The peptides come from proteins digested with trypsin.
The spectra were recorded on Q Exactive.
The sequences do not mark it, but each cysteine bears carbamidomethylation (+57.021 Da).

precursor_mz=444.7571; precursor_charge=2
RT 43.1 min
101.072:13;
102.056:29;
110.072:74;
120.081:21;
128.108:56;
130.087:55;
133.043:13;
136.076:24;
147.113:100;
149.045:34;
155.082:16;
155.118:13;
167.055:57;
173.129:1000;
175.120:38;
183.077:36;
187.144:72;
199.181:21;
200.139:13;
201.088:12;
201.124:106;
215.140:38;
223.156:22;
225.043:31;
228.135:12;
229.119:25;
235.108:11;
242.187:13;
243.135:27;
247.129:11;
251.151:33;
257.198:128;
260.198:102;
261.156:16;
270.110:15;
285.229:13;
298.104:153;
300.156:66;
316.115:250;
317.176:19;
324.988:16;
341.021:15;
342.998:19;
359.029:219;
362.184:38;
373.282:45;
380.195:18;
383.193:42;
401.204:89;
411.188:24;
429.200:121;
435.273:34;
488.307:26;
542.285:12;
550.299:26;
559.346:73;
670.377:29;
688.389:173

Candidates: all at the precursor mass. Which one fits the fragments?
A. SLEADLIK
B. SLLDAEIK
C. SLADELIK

Answer A: SLEADLIK. Per candidate, the matched b and y ions number 8 for A, 4 for B and 5 for C.

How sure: 99%
Ions assigned: 102.06 = imm E, 130.09 = y1-NH3, 147.11 = y1, 173.13 = a2, 183.08 = internal EA-H2O, 201.09 = internal EA, 201.12 = b2, 215.14 = internal LE-CO, 229.12 = internal DL, 242.19 = y2-H2O, 243.14 = internal LE, 260.20 = y2, 298.10 = internal EAD-H2O, 300.16 = internal ADL, 316.12 = internal EAD, 373.28 = y3, 383.19 = b4-H2O, 401.20 = b4, 429.20 = internal LEAD, 488.31 = y4, 559.35 = y5, 670.38 = y6-H2O, 688.39 = y6